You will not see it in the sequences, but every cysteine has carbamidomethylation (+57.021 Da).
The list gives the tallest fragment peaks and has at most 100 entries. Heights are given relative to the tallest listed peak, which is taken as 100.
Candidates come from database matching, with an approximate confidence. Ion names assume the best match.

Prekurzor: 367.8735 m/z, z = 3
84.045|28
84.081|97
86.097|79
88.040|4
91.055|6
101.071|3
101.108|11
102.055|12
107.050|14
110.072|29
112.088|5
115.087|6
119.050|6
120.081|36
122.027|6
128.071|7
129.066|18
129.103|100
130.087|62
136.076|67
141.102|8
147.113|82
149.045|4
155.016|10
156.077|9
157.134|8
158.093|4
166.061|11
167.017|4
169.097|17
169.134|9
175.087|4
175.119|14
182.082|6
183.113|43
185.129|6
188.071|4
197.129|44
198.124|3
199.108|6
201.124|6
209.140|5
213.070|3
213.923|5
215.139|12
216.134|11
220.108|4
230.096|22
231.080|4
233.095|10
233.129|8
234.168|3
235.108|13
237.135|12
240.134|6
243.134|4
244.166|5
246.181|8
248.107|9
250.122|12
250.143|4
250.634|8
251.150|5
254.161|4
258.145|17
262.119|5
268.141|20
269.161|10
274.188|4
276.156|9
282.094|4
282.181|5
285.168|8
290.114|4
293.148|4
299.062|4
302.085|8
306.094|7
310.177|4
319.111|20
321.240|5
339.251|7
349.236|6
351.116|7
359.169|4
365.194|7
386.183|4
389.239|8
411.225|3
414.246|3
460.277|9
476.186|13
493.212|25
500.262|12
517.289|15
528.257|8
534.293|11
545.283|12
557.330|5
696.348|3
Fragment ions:
  84.05 immonium E-H2O
  84.08 immonium K-NH3
  86.10 immonium L/I
  101.07 a1
  101.11 immonium K
  102.06 immonium E
  112.09 immonium R-NH3
  129.10 y1-H2O
  130.09 y1-NH3
  136.08 immonium Y
  147.11 y1
  258.15 y2-H2O
  268.14 b2-NH3
  276.16 y2
  282.18 int. PAL
  285.17 b2
  365.19 b3-NH3
  389.24 y3
  411.23 int. PALE
  460.28 y4
  517.29 a4
  528.26 b4-NH3
  545.28 b4
  557.33 y5
  696.35 b6-NH3
Candidate: QRPYPALEK, probability 99%
Chemical formula: C50H80N14O14
Calculated mass: 1100.5978 Da
Precursor error: +0.7 ppm
Share of listed intensity explained: 49%
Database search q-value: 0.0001
Measured neutral mass: 1100.599 Da
Order not fixed by the main ion series: Q1-R2, P3-Y4

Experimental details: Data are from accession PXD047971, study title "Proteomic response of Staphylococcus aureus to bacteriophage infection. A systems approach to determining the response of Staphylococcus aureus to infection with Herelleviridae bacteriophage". The sample was sourced from Staphylococcus aureus. Sample details: strain: SA191REV (sequence type 239); material: cells; medium: LB. Proteolysis: trypsin. Instrument: Q Exactive HF.